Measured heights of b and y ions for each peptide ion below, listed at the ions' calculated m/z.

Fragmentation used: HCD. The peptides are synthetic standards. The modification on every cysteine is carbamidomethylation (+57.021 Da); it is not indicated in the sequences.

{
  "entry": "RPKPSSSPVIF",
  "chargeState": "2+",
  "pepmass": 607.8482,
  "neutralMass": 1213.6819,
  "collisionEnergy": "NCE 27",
  "mz_array": [166.086, 254.161, 279.170, 370.706, 382.256, 419.233, 468.767, 475.292, 525.309, 653.373, 740.405, 833.440, 936.526, 961.535, 1049.610],
  "intensity_array": [19, 9, 32, 3, 3, 21, 100, 7, 61, 3, 19, 1, 71, 2, 9],
  "ann": ["y1", "b2", "y2", "b7++", "b3", "b8++", "b9++", "y4", "b10++", "b6", "b7", "y8", "b9", "y9", "b10"]
}

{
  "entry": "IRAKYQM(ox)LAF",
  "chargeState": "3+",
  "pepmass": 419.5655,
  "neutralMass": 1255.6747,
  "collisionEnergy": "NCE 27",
  "mz_array": [166.086, 237.123, 270.192, 341.230, 380.727, 454.245, 469.325, 510.787, 546.305, 632.388, 760.446, 907.482],
  "intensity_array": [100, 7, 4, 2, 11, 38, 3, 38, 12, 2, 6, 2],
  "ann": ["y1", "y2", "b2", "b3", "b6++", "b7++", "b4", "b8++", "b9++", "b5", "b6", "b7"]
}

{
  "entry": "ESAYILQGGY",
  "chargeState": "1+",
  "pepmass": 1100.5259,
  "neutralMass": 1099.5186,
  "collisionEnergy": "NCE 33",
  "mz_array": [182.081, 217.082, 239.103, 288.119, 296.124, 424.183, 451.182, 537.267, 564.266, 650.351, 677.350, 805.409, 862.430],
  "intensity_array": [21, 6, 19, 73, 7, 34, 100, 26, 58, 5, 14, 3, 4],
  "ann": ["y1", "b2", "y2", "b3", "y3", "y4", "b4", "y5", "b5", "y6", "b6", "b7", "b8"]
}

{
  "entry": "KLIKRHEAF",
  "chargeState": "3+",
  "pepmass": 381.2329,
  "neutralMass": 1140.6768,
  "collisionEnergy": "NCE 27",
  "mz_array": [166.086, 237.123, 388.766, 394.214, 450.756, 453.288, 488.806, 507.298, 787.421],
  "intensity_array": [79, 9, 9, 10, 36, 9, 44, 100, 17],
  "ann": ["y1", "y2", "b6++", "y6++", "y7++", "b7++", "b8++", "y8++", "y6"]
}

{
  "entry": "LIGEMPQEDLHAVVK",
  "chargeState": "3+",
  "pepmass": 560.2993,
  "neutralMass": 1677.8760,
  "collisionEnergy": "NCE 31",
  "mz_array": [147.113, 227.175, 246.181, 333.719, 345.250, 416.287, 519.783, 553.346, 568.309, 633.829, 666.430, 726.861, 781.457, 783.403, 910.499, 1038.558, 1135.611, 1266.651],
  "intensity_array": [6, 13, 7, 1, 1, 3, 2, 4, 100, 22, 4, 21, 7, 5, 12, 5, 30, 1],
  "ann": ["y1", "b2", "y2", "y6++", "y3", "y4", "y9++", "y5", "y10++", "y11++", "y6", "y13++", "y7", "y14++", "y8", "y9", "y10", "y11"]
}

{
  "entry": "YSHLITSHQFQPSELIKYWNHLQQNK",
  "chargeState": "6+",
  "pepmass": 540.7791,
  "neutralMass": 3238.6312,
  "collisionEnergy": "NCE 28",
  "mz_array": [147.113, 251.126, 261.156, 315.682, 356.514, 356.518, 384.212, 388.162, 389.214, 405.537, 448.223, 453.570, 470.238, 491.265, 501.246, 517.273, 528.960, 534.267, 534.273, 571.974, 600.985, 607.801, 614.330, 615.804, 627.988, 630.357, 633.336, 670.686, 671.831, 679.852, 736.394, 792.936, 857.457, 900.973, 949.500],
  "intensity_array": [12, 3, 10, 4, 7, 7, 4, 18, 7, 3, 8, 5, 9, 7, 16, 16, 14, 38, 38, 11, 16, 36, 9, 15, 12, 15, 100, 19, 25, 18, 10, 10, 9, 10, 8],
  "ann": ["y1", "b4++", "y2", "y5++", "b9+++", "y8+++", "y6++", "b3", "y3", "b10+++", "b11+++", "y10+++", "b8++", "y11+++", "b4", "y4", "y12+++", "b9++", "y8++", "y13+++", "y14+++", "b10++", "b5", "y9++", "b16+++", "y5", "y15+++", "b17+++", "b11++", "y10++", "y11++", "y12++", "y13++", "y14++", "y15++"]
}